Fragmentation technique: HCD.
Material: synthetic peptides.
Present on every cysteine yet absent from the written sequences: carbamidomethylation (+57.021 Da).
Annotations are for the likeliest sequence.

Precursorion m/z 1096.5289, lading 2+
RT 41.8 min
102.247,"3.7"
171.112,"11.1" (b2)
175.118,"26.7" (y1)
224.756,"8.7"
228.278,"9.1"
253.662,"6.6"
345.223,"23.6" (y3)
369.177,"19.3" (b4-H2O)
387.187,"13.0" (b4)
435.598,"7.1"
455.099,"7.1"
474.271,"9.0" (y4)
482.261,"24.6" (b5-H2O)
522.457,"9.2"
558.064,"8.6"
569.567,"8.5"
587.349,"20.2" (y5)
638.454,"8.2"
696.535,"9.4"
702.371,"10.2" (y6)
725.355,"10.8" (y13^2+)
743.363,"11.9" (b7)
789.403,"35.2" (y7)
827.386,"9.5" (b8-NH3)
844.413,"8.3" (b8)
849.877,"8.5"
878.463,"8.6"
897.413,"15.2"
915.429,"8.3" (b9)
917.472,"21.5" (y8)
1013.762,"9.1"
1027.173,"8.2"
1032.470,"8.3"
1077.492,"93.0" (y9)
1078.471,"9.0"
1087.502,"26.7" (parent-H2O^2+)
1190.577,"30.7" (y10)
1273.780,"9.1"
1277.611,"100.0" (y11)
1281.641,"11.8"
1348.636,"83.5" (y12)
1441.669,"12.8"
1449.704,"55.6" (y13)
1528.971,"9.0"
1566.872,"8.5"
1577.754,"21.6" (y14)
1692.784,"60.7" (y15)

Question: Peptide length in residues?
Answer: It contains 20 residues.

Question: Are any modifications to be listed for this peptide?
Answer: Modifications to report: none.

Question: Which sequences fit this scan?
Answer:
#1 GIESIDQTASLCQSDLEAVR - almost certain

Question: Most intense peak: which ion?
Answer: m/z: 1277.611 | Ion: y11 | Description: the last 11 residues (SLCQSDLEAVR), charge 1+

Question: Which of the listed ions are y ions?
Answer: y1, y3, y4, y5, y6, y7, y8, y9, y10, y11, y12, y13, y14 and y15.

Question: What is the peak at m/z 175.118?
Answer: m/z 175.118 is identified as y1, representing the last residue (R), charge 1+.